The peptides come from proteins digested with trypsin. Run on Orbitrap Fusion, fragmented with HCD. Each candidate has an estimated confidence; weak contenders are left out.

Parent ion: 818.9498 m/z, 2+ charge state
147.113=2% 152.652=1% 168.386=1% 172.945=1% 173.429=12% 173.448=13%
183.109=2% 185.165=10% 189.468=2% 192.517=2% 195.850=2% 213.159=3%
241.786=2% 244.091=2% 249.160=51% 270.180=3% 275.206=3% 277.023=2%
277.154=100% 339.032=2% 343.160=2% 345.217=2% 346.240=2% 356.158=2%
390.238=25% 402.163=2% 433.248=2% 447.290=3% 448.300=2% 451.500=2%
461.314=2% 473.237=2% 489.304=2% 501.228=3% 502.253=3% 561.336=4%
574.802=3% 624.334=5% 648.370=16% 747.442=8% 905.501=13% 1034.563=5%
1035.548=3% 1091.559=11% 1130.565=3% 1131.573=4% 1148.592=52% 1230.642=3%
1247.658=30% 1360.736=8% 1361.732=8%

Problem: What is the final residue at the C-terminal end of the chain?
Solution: Residue: lysine (K).

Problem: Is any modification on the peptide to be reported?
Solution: Nope.

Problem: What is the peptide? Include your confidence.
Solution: IYIVGGESAVSNTAKK
Probability correct: 99%

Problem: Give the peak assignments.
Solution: y1 = 147.113, y2 = 275.206, y3 = 346.240, y4 = 447.290, y5 = 561.336, y6 = 648.370, y7 = 747.442, y9 = 905.501, y10 = 1034.563, y11 = 1091.559, y12 = 1148.592, y12^2 = 574.802, y13 = 1247.658, y13^2 = 624.334, y14 = 1360.736, b2 = 277.154, b3 = 390.238, b4 = 489.304, y12-H2O = 1130.565, y12-NH3 = 1131.573, y13-NH3 = 1230.642, a2 = 249.160, a4 = 461.314, int IV-CO = 185.165, int IV = 213.159, int GGE = 244.091, int IVG = 270.180, int VGGE = 343.160, y14 M+1 = 1361.732

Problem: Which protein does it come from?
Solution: Cell wall binding protein cwp2 (cwp2, Q183M5), residues 401 to 416.

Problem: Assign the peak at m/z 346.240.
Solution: The peak at m/z 346.240 is y3: the last 3 residues (AKK), charge 1+.